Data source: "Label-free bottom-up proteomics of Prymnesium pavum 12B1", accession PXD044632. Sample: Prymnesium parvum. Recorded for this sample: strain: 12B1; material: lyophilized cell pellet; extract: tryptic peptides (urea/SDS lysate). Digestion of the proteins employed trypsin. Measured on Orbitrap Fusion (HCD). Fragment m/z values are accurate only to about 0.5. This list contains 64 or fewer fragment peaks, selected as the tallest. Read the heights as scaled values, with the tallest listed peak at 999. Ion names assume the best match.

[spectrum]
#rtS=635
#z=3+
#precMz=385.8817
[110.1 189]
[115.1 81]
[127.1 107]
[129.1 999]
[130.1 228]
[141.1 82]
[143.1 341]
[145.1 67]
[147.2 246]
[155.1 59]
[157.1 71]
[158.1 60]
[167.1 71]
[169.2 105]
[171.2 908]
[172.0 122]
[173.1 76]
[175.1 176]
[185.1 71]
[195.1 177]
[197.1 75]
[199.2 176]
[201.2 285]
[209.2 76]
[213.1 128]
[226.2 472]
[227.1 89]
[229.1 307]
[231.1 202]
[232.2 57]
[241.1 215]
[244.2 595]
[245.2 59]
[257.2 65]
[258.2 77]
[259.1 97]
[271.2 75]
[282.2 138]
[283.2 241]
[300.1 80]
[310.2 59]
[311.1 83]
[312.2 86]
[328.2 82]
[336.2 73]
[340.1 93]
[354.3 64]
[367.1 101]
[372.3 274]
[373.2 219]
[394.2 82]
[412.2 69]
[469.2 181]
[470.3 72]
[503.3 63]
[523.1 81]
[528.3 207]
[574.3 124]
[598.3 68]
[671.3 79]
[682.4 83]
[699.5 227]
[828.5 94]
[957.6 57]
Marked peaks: 129.1 y1-18; 171.2 a2; 244.2 y2; 226.2 y2-18; 229.1 b4(2+); 372.3 y3; 147.2 y1; 699.5 y7; 528.3 y5; 199.2 b2; 828.5 y8; 682.4 y7-17; 328.2 b3; 300.1 a3; 354.3 y3-18; 310.2 b3-18; 957.6 y9
ID: VVEEGNGVKPK
Certainty: 99%
PTMs: none
Molecular formula: C50H86N14O17
Calculated mass: 1154.6295 Da
Mass error: -5.4 ppm
Intensity explained: 48%
Cleavages seen: 7 of 10
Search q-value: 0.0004
Protein match: peptidylprolyl isomerase (AB1Y20_007591, A0AB34IWH7)
Species: Prymnesium parvum
Observed mass: 1154.623 Da